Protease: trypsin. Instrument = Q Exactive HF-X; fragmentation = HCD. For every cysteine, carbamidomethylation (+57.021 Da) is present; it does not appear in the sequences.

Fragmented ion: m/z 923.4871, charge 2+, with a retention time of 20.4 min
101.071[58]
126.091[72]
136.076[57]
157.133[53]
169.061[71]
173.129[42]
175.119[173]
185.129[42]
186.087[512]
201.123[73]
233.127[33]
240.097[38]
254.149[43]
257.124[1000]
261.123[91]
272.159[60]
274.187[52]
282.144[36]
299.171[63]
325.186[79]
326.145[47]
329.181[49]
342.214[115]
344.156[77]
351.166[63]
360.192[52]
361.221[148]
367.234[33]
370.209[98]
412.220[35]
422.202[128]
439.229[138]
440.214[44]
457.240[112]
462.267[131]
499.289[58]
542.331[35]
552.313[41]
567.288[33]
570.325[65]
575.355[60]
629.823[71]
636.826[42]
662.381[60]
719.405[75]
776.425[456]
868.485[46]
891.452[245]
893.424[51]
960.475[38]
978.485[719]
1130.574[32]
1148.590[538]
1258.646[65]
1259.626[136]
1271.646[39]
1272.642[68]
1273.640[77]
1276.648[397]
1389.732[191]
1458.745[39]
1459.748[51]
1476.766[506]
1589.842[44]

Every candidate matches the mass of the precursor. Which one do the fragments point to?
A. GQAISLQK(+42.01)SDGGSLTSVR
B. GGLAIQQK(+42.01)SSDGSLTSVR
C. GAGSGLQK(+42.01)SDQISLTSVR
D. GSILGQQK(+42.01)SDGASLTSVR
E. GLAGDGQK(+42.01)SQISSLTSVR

The answer is A, GQAISLQK(+42.01)SDGGSLTSVR. Ion matches (b and y): 21 for A, 9 for B, 8 for C, 7 for D and 8 for E.

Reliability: very strong, 99%
Interpreted peaks: {"101.071": "imm(Q)", "126.091": "imm(K(ac)-17)", "157.133": "int. AI-28", "169.061": "b2-17", "173.129": "int. IS-28", "175.119": "y1", "185.129": "int. AI", "186.087": "b2", "201.123": "int. IS", "240.097": "b3-17", "254.149": "int. AIS-18", "257.124": "b3", "272.159": "int. AIS", "274.187": "y2", "299.171": "int. QK(+42.01)", "329.181": "int. SLQ", "342.214": "a4", "361.221": "y3", "370.209": "b4", "439.229": "b5-18", "440.214": "b5-17", "457.240": "b5", "462.267": "y4", "499.289": "int. SLQK(+42.01)", "542.331": "a6", "552.313": "b6-18", "570.325": "b6", "575.355": "y5", "629.823": "y12-18(2+)", "662.381": "y6", "719.405": "y7", "776.425": "y8", "868.485": "b8", "891.452": "y9", "960.475": "y10-18", "978.485": "y10", "1130.574": "y11-18", "1148.590": "y11", "1258.646": "y12-18", "1259.626": "y12-17", "1276.648": "y12", "1389.732": "y13", "1458.745": "y14-18", "1459.748": "y14-17", "1476.766": "y14", "1589.842": "y15"}